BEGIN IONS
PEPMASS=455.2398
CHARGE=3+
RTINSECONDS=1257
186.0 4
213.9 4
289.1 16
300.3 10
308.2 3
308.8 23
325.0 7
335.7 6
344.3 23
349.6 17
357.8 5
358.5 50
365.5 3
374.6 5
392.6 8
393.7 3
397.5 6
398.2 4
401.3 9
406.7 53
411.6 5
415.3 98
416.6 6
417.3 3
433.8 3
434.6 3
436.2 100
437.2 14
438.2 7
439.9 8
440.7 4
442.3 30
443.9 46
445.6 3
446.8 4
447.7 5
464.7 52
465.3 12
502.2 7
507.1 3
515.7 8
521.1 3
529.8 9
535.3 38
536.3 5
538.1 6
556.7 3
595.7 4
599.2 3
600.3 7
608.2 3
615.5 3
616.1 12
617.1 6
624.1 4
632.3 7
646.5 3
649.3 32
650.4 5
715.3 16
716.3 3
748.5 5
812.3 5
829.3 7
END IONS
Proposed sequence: GGHHLNVNVFNR [high, 99%]
Elemental formula: C59H90N22O16
Calculated mass: 1362.6905 Da
Mass error: +5.2 ppm
Share of listed intensity explained: 57%
Cleavages seen: 7 of 11
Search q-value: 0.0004
Annotation:
- y3, 436.2
- b8^2, 415.3
- b9^2, 464.7
- b7^2, 358.5
- y4, 535.3
- y5, 649.3
- b6^2, 308.8
- b7-17^2 or b7-18^2, 349.6
- b7, 715.3
- y2, 289.1
- y3+i, 437.2
- b5, 502.2
- b8, 829.3
- y5-17, 632.3
- y6, 748.5
- y4+i, 536.3
- y5+i, 650.4
- b7+i, 716.3
- y9^2, 556.7

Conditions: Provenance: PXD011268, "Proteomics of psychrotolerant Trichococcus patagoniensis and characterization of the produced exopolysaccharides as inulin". Sample organism: Trichococcus patagoniensis. Recorded for this sample: strain: DSM 18806T; material: cells; treatment: growth at 0 °C; extract: French press lysate, in-gel tryptic digest; fraction: gel slice b. Proteins were cut into peptides with trypsin. The instrument was LTQ Orbitrap, and the fragmentation method was CID. Expect fragment mass errors of up to 0.5 m/z.